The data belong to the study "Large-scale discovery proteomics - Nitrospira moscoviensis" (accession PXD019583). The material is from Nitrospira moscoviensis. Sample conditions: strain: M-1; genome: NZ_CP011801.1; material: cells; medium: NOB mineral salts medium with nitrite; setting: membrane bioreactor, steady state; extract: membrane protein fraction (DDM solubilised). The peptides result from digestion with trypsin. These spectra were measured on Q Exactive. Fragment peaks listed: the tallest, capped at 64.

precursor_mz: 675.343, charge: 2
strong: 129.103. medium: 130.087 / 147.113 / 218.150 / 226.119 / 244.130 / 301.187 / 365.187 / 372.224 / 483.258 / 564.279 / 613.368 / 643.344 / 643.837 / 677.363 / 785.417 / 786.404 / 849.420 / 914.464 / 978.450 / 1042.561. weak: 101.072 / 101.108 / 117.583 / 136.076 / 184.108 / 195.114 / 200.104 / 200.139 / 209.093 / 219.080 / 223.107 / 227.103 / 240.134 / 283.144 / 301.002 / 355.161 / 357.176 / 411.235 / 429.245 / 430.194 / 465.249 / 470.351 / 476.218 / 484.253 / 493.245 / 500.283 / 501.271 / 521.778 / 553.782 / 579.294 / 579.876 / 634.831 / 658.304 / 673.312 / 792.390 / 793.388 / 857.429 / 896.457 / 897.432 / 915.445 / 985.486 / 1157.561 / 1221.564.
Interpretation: KDKEGDIAQM(+15.99)AK
Confidence in the match: 99%
PTMs: oxidation on M10 | Monoisotopic mass: 1348.6657 Da | Matched intensity: 82% | From protein: PepSY domain-containing protein (NITMOv2_3764, A0A0K2GGR9) | Protein positions: 28-39 | Species: Nitrospira moscoviensis | Precursor neutral mass: 1348.671 Da
Fragment annotation: {"imm Q": 101.072, "a(1)": 101.108, "y(1)-H2O": 129.103, "y(1)-NH3": 130.087, "y(1)": 147.113, "internal AQ": 200.104, "y(2)-H2O": 200.139, "y(2)": 218.150, "internal M(+15.99)A": 219.080, "b(2)-H2O": 226.119, "b(2)-NH3": 227.103, "b(2)": 244.130, "y(3)-CH4SO": 301.187, "internal GDIA": 357.176, "y(3)": 365.187, "b(3)": 372.224, "y(4)-CH4SO": 429.245, "internal DKEG": 430.194, "y(4)-NH3": 476.218, "b(4)-H2O": 483.258, "b(9)-H2O(2+)": 484.253, "y(4)": 493.245, "y(5)-CH4SO": 500.283, "b(4)": 501.271, "y(10)-CH4SO(2+)": 521.778, "y(10)(2+)": 553.782, "y(5)": 564.279, "y(6)-CH4SO": 613.368, "parent-CH4SO(2+)": 643.344, "b(6)": 673.312, "y(6)": 677.363, "y(8)-CH4SO": 785.417, "b(7)": 786.404, "y(7)": 792.390, "y(8)": 849.420, "b(8)": 857.429, "y(9)-CH4SO": 914.464, "y(9)": 978.450, "b(9)": 985.486, "y(10)-CH4SO": 1042.561, "y(11)": 1221.564}